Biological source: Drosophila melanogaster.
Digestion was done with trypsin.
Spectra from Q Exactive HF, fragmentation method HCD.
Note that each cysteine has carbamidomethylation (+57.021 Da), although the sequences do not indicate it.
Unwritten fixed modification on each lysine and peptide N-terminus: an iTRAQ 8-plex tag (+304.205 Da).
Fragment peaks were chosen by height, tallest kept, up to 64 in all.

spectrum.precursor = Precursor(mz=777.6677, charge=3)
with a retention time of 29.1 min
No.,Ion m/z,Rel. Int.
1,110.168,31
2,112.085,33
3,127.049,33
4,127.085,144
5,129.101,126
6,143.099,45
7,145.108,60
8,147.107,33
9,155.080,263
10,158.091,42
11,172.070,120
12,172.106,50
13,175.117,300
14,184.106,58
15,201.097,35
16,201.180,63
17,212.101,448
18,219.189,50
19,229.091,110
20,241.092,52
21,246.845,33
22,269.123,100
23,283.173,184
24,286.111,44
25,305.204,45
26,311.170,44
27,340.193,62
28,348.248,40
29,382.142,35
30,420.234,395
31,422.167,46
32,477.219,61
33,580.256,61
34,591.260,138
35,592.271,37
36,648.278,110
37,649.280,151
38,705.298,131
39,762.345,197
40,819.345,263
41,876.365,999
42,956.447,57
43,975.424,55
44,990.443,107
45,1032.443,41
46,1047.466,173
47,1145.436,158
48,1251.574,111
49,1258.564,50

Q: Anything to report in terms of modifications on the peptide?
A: Modified: yes (phosphorylation on S3).

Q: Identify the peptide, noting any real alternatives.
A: DCS[Phospho]LGGGGGPGGVGGGGGGGGGGMR, very strong, 99%

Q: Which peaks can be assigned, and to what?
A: y(12) (876.365); GGP internal (212.101); b(1) (420.234); y(1) (175.117); GP internal (155.080); y(11) (819.345); b(9)-H3PO4 (1047.466); b(9) (1145.436); b(3)-H3PO4 (649.280); GP-CO internal (127.085); y(7) (591.260); y(9) (705.298); GGG internal (172.070); GGGG internal (229.091); y(8) (648.278); b(8)-H3PO4 (990.443); GGGP internal (269.123); y(5) (477.219); b(2) (580.256); y(13) (975.424); b(12)-H3PO4 (1258.564); PGGV internal (311.170); y(1)-NH3 (158.091); y(14) (1032.443); Imm-R-NH3 (112.085)

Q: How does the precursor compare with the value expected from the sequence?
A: The computed m/z is 777.6685; the error is therefore -1.0 ppm.

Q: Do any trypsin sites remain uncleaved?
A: Zero missed sites.

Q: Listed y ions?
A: y1, y5, y7, y8, y9, y11, y12, y13 and y14.

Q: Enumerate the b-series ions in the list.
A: b1, b2 and b9.